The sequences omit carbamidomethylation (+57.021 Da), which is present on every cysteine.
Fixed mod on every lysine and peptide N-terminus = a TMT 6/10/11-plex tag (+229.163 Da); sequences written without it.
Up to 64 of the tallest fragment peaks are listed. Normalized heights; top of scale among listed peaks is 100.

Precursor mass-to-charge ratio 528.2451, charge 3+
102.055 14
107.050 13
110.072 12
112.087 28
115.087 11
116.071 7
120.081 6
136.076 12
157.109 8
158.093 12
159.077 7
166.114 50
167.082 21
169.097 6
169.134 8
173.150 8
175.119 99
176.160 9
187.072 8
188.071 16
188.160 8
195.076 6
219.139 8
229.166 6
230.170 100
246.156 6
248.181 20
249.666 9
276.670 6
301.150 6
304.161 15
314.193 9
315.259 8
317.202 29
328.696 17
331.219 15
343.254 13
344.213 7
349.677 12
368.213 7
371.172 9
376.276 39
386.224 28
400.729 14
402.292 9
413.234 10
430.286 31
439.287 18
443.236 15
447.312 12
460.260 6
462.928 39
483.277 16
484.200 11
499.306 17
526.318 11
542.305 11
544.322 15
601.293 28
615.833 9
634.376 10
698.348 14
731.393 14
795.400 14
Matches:
1. SLS[+79.9663]YS[+79.9663]PVERR, 80%
2. SLSY[+79.9663]S[+79.9663]PVERR, 15%
3. SLS[+79.9663]Y[+79.9663]SPVERR, 5%
Too few site-determining ions to place the modification firmly.
Source protein: Serine/arginine repetitive matrix protein 2 (SRRM2, Q9UQ35)
Organism: Homo sapiens
Identified fragments (best match):
  175.119 y1
  331.219 y2
  166.114 y2++
  460.260 y3
  328.696 y5++
  317.202 b1
  430.286 b2
  157.109 y1-H2O
  158.093 y1-NH3
  314.193 y2-NH3
  443.236 y3-NH3
  542.305 y4-NH3
  499.306 b3-H3PO4
  402.292 a2
  102.055 imm E
  112.087 imm R-NH3
  136.076 imm Y
  230.170 intact tag

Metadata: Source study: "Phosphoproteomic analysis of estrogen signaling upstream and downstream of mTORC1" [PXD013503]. The sample material stems from Homo sapiens. Analysis was carried out on Q Exactive.